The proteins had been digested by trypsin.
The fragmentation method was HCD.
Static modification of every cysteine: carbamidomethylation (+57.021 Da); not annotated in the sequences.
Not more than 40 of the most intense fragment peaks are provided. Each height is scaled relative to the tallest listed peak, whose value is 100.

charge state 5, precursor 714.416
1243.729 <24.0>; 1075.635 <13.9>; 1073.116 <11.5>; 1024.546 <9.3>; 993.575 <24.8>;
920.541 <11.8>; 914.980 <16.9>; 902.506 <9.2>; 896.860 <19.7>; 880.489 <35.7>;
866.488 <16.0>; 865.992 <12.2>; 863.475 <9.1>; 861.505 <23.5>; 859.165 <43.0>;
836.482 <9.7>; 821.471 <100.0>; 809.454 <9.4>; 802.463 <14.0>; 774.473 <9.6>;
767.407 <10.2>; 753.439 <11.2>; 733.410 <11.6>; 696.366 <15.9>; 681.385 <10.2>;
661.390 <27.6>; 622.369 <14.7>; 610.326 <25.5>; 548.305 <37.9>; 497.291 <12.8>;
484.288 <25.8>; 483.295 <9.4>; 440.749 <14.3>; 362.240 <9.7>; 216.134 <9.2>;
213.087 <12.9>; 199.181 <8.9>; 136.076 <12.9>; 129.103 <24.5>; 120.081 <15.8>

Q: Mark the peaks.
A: y3 +SKK 362.240 | y5 +GE 548.305 | y6 +L 661.390 | y7 +I 774.473 | y8 +S 861.505 | y10 +TL 1075.635 | y12 +PA 1243.729 | y12 2+ 622.369 | y19 2+ 1073.116 | y20 3+ +L 753.439 | y21 3+ +F 802.463 | y22 3+ +G 821.471 | y23 3+ +L 859.165 | y24 3+ +L 896.860 | y25 3+ +A 920.541 | b4 484.288 | b6 +PD 696.366 | b7 +I 809.454 | b8 +A 880.489 | b8 2+ 440.749 | b9 +L 993.575 | b9 2+ 497.291 | y1-H2O 129.103 | PD internal 213.087 | SK internal 216.134 | imm F 120.081

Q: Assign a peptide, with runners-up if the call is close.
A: LNKQPDIALLGFLGVQRKFWPATLSILGESKK (confidence 0.99)